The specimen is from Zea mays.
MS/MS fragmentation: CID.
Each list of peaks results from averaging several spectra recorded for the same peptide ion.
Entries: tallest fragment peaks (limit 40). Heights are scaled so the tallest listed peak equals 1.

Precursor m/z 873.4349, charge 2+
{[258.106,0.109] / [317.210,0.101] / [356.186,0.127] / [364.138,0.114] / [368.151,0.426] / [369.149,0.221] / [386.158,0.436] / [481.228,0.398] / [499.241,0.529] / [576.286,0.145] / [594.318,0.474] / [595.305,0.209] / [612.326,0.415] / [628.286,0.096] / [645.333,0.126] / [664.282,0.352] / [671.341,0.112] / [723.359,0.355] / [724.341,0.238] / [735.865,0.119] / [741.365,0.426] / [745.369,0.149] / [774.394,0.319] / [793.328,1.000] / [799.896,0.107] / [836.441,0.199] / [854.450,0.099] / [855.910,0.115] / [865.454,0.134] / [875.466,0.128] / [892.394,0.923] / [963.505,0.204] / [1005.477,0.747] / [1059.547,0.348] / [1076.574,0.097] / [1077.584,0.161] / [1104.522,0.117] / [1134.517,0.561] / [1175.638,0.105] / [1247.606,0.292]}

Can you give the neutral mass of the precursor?
1744.855 Da = 2 × (m/z − 1.00728).

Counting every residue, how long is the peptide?
Peptide length = 14 residues.

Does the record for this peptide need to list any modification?
Yes. On the peptide: carbamidomethylation on C10.

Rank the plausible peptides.
EQQLLELVEC[+57.0215]DLEK (0.99)

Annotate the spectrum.
y5 at 664.282, y6 at 793.328, y7 at 892.394, y8 at 1005.477, y9 at 1134.517, y10 at 1247.606, b2 at 258.106, b3 at 386.158, b4 at 499.241, b5 at 612.326, b6 at 741.365, b7 at 854.450, y12-H2O 2+ at 735.865, y13-H2O 2+ at 799.896, b3-H2O at 368.151, b4-H2O at 481.228, b5-H2O at 594.318, b5-NH3 at 595.305, b6-H2O at 723.359, b6-NH3 at 724.341, b7-H2O at 836.441, b3-H2O M+1 at 369.149

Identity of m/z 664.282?
The identity of the m/z 664.282 peak is y5: the last 5 residues (CDLEK), charge 1+.

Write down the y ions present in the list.
y5, y6, y7, y8, y9 and y10.

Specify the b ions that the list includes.
b2, b3, b4, b5, b6 and b7.

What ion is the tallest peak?
The ion y6 accounts for m/z 793.328: the last 6 residues (ECDLEK), charge 1+.